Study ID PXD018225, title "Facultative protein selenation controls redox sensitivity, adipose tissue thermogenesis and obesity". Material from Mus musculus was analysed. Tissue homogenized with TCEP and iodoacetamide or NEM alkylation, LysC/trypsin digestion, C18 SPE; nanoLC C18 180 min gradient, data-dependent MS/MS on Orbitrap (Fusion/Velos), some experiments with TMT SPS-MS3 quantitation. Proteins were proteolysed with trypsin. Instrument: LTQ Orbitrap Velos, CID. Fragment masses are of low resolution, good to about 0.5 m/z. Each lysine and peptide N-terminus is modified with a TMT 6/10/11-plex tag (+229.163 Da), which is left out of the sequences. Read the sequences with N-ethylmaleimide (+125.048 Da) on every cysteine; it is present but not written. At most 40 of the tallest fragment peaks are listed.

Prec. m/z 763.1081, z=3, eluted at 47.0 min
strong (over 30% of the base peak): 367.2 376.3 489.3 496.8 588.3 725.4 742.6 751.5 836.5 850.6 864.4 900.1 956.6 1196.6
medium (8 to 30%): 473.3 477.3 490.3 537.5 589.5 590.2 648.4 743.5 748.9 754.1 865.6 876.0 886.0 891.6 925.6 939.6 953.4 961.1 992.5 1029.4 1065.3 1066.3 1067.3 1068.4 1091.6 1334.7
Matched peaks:
| m/z | ion |
|---|---|
| 489.3 | y2 |
| 850.6 | b12^2 |
| 900.1 | b13^2 |
| 588.3 | y3 |
| 376.3 | y1 |
| 864.4 | b6 |
| 725.4 | y4 |
| 751.5 | b5 |
| 956.6 | b14^2 |
| 367.2 | b1 |
| 1196.6 | y7 |
| 496.8 | b7^2 |
| 1068.4 | y6 |
| 953.4 | y5 |
| 992.5 | b7 |
| 648.4 | y8^2 |
| 876.0 | y12^2 |
| 961.1 | y14^2 |
| 1091.6 | b8 |
| 589.5 | y3 13C |
| 925.6 | y13^2 |
| 537.5 | b3 or b8-18^2 |
| 1334.7 | b10 |
| 490.3 | y2 13C |
| 477.3 | y5^2 |
Sequences that fit:
1. HAVTLLQVQDCHVLK (confident)
Mods: only the fixed ones; Molecular formula: C97[13C]8H173N25[15N]2O27S; Monoisotopic mass: 2286.2924 Da; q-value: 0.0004; Protein: Large ribosomal subunit protein uL3m (Mrpl3, Q99N95); Residues: 117-131; Protein's organism: Mus musculus; Measured neutral mass: 2286.302 Da